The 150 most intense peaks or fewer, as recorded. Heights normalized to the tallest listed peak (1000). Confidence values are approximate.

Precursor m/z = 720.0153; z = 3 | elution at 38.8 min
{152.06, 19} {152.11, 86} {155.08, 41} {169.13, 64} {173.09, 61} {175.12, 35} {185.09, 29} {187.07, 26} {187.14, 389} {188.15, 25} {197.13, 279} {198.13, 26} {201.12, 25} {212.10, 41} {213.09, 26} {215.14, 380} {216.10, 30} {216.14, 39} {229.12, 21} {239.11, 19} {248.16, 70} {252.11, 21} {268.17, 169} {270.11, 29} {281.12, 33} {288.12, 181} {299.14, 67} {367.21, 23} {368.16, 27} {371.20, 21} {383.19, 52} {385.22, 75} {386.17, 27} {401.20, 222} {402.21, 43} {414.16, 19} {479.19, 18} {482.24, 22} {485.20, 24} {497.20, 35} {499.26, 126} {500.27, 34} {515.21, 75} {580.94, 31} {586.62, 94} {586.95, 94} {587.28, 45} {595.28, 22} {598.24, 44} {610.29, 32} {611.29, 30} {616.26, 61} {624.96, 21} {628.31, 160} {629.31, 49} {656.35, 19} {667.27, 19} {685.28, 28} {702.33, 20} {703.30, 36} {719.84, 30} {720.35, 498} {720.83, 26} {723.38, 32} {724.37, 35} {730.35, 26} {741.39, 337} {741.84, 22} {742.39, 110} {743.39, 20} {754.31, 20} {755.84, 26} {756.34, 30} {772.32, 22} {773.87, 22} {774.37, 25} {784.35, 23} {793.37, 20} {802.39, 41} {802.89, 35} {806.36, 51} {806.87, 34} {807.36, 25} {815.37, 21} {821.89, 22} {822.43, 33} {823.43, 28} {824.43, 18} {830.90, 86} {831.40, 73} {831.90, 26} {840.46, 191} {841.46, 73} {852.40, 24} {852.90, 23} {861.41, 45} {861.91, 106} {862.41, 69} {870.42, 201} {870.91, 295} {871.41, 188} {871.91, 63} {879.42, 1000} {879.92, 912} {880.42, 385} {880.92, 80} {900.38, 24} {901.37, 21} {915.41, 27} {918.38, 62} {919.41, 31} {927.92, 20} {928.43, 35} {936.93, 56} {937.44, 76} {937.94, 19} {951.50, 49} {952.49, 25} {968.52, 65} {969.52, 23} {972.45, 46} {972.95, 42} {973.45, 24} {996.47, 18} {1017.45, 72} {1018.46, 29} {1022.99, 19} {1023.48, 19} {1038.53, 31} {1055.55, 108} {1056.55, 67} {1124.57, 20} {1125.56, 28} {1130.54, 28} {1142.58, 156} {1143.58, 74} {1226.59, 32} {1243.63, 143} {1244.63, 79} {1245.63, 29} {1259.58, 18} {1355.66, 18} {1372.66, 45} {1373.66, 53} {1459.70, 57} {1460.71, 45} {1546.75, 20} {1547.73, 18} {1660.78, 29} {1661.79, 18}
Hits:
* LTADPGGSSETSSQVLENHTK (near certain, 99%)
Molecular formula: C88H144N26O37
Theoretical neutral mass: 2157.0186 Da
Error: +2.5 ppm
Cleavages seen: 18 of 20
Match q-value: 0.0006
Protein's organism: Homo sapiens
Matched peaks: 155.08: internal PG, 173.09: internal TA, 185.09: internal DP-CO, 187.07: internal AD, 187.14: a2, 188.15: a2 isotope, 197.13: b2-H2O, 198.13: b2-H2O isotope, 212.10: internal PGG, 213.09: internal DP, 215.14: b2, 216.10: internal SQ, 216.14: b2 isotope, 239.11: internal HT, 248.16: y2, 268.17: b3-H2O, 270.11: internal DPG, 288.12: internal TAD, 299.14: internal PGGS, 367.21: y3-H2O, 371.20: y6++, 383.19: b4-H2O, 385.22: y3, 386.17: internal PGGSS, 401.20: b4, 402.21: b4 isotope, 482.24: y4-NH3, 499.26: y4, 500.27: y4 isotope, 515.21: internal PGGSSE, 610.29: y5-H2O, 624.96: y18+++, 628.31: y5, 629.31: y5 isotope, 723.38: y6-H2O, 724.37: y6-NH3, 730.35: y13++, 741.39: y6, 742.39: y6 isotope, 743.39: y6 2nd isotope, 773.87: y14++, 774.37: y14++ isotope, 793.37: y15-H2O++, 802.39: y15++, 802.89: y15++ isotope, 821.89: y16-H2O++, 830.90: y16++, 831.40: y16++ isotope, 831.90: y16++ 2nd isotope, 840.46: y7, 841.46: y7 isotope, 870.42: y17-H2O++, 870.91: y17-NH3++, 871.41: y17-NH3++ isotope, 879.42: y17++, 879.92: y17++ isotope, 880.42: y17++ 2nd isotope, 880.92: y17++ 3rd isotope, 915.41: b10, 927.92: y18-H2O++, 928.43: y18-NH3++, 936.93: y18++, 937.44: y18++ isotope, 937.94: y18++ 2nd isotope, 951.50: y8-NH3, 968.52: y8, 969.52: y8 isotope, 972.45: y19++, 972.95: y19++ isotope, 973.45: y19++ 2nd isotope, 1055.55: y9, 1056.55: y9 isotope, 1124.57: y10-H2O, 1125.56: y10-NH3, 1142.58: y10, 1143.58: y10 isotope, 1226.59: y11-NH3, 1243.63: y11, 1244.63: y11 isotope, 1245.63: y11 2nd isotope, 1372.66: y12, 1373.66: y12 isotope, 1459.70: y13, 1460.71: y13 isotope, 1660.78: y16, 1661.79: y16 isotope

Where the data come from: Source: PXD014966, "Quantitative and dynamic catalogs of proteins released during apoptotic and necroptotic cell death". In terms of species, the sample is from Homo sapiens. Conditions of this sample: time: 7 h; method: label-free. The digest was prepared with trypsin. Fragmentation | HCD.